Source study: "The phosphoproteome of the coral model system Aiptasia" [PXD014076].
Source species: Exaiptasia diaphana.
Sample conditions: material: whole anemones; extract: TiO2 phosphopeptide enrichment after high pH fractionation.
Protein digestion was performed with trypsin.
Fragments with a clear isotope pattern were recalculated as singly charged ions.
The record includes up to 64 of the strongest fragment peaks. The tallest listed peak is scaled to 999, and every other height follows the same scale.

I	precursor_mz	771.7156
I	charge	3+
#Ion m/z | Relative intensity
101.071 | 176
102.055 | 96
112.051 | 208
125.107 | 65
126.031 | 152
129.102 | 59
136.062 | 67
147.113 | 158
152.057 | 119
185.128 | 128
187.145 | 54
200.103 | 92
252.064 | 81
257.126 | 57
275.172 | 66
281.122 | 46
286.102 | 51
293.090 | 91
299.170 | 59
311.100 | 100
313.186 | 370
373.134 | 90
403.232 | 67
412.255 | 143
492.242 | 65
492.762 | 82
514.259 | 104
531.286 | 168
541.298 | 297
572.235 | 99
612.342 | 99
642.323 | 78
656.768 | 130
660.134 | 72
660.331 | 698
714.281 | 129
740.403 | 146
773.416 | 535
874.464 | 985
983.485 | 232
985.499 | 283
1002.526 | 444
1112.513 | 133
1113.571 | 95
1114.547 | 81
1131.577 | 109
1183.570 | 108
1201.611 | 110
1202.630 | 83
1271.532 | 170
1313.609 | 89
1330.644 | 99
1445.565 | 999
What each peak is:
  101.071 immonium Q
  102.055 immonium E
  129.102 y1-18
  147.113 y1
  185.128 b2
  200.103 AQ internal
  257.126 QQ internal
  275.172 y2
  299.170 AQV internal
  313.186 b3
  373.134 NEE internal
  403.232 y3
  412.255 b4
  492.762 y8-18^2+
  514.259 y4-17
  531.286 y4
  541.298 b5
  612.342 b6
  642.323 y5-18
  660.331 y5
  740.403 b7
  773.416 y6
  874.464 y7
  983.485 b9
  985.499 y8-17
  1002.526 y8
  1112.513 b10
  1113.571 y9-17
  1183.570 b11
  1201.611 y10
  1313.609 y11-17
  1330.644 y11
Likeliest peptide: IAQVEAQNEEAQQTIEQQQK
How sure: 99%
Mods: none
Calculated monoisotopic mass: 2312.1244 Da
Matched intensity: 68%
From protein: Uncharacterized protein (A0A913WWE5)
Protein's organism: Exaiptasia diaphana
Precursor neutral mass: 2312.125 Da
Residues the ladder does not order: I1-A2, N8-E9